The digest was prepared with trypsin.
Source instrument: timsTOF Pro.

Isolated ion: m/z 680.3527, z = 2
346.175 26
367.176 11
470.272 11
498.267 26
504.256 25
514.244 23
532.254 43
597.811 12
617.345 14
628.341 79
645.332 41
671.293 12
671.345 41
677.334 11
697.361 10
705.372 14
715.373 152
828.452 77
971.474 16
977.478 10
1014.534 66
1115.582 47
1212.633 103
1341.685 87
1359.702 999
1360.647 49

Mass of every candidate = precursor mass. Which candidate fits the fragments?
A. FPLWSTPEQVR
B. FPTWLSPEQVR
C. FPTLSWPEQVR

Candidate B: FPTWLSPEQVR.

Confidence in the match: 99%
Matched peaks: 346.175 -> b3+, 498.267 -> PTWL internal, 504.256 -> a4+, 514.244 -> b4-H2O+, 532.254 -> b4+, 597.811 -> y10-H2O++, 617.345 -> a5+, 628.341 -> y5+, 645.332 -> b5+, 671.345 -> prec-H2O++, 697.361 -> y6-H2O+, 715.373 -> y6+, 828.452 -> y7+, 1014.534 -> y8+, 1115.582 -> y9+, 1212.633 -> y10+, 1359.702 -> prec+